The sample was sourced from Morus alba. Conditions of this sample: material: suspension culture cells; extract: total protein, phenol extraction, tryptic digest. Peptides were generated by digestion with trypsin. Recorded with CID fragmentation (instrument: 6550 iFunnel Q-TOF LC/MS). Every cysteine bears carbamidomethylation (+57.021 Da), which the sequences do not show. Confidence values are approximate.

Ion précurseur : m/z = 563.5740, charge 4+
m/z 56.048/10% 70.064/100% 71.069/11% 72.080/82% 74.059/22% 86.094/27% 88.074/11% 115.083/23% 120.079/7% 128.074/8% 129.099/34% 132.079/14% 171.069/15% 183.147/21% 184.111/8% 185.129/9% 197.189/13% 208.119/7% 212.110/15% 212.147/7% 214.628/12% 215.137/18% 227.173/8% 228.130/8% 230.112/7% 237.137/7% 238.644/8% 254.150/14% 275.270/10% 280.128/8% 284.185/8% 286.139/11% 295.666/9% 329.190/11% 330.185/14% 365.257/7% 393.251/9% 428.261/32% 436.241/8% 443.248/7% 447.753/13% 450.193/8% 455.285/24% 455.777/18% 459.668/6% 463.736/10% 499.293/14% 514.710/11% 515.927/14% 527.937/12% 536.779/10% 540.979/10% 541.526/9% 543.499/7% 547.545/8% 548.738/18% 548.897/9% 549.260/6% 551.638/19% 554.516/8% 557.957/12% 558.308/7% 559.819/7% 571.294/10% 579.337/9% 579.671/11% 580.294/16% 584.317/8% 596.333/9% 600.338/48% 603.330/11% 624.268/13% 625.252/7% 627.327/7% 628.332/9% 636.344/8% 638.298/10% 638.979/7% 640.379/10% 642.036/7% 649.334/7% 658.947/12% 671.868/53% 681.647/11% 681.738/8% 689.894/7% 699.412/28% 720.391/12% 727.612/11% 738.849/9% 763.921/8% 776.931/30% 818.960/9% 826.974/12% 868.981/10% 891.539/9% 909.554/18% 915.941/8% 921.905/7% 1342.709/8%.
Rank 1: NINIHIHAGTSLAPIVTAVGPR, 90%
Mods: none | Elemental formula: C100H167N31O28 | Calculated mass: 2250.2597 Da | Share of listed intensity explained: 41% | Bond coverage: 9 of 21 | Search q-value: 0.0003 | Measured neutral mass: 2250.267 Da | Residues the ladder does not order: N1-I2, N3-L12, G20-R22
Peak assignments: 329.190 = y3, 428.261 = y4, 499.293 = y5, 600.338 = y6, 699.412 = y7, 909.554 = y9, 455.285 = y9++, 228.130 = b2, 636.344 = b12++, 1342.709 = b13, 671.868 = b13++, 720.391 = b14++, 776.931 = b15++, 891.539 = y9-H2O, 571.294 = b11-NH3++, 230.112 = int. AGT, 254.150 = int. VGP, 70.064 = imm(P), 72.080 = imm(V), 74.059 = imm(T), 86.094 = imm(L/I), 71.069 = imm(P) M+1